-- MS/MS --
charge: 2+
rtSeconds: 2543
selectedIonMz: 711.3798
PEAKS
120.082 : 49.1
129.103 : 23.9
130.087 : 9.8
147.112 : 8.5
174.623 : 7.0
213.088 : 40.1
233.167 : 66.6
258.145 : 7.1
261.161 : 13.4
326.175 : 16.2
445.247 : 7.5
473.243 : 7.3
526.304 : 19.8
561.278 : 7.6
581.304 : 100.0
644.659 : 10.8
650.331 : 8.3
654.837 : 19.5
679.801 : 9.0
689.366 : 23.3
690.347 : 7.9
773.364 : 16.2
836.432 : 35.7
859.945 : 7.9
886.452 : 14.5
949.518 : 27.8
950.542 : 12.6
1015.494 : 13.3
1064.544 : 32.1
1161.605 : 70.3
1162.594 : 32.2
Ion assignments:
ion	m/z
y1	147.112
y4	526.304
y5	689.366
y6	836.432
y7	949.518
y8	1064.544
y9	1161.605
y9(2+)	581.304
y10(2+)	654.837
b2	261.161
b4	473.243
y1-H2O	129.103
y1-NH3	130.087
y2-H2O	258.145
a2	233.167
a4	445.247
internal-PD	213.088
internal-PDI	326.175
internal-PDIFYH	773.364
imm. F	120.082
Ranking: {"LFPDIFYHLEK": 0.99}
Mods: none | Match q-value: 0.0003 | Source protein: UTP--glucose-1-phosphate uridylyltransferase (galU, A0A4P6HL27) | Observed mass: 1420.745 Da | Peptide ends: one end was not made by the enzyme

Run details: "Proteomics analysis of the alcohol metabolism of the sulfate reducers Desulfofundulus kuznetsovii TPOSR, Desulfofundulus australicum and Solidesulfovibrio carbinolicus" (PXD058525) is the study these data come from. Recorded for this sample: material: cells; genotype: wild type; treatment: electron donor: ethanol; dose: 20 mM; medium: sulfate basal medium with cobalt and vitamin B12; time: mid-exponential phase. Digestion was done with trypsin. Acquired on Orbitrap Exploris 480 with HCD.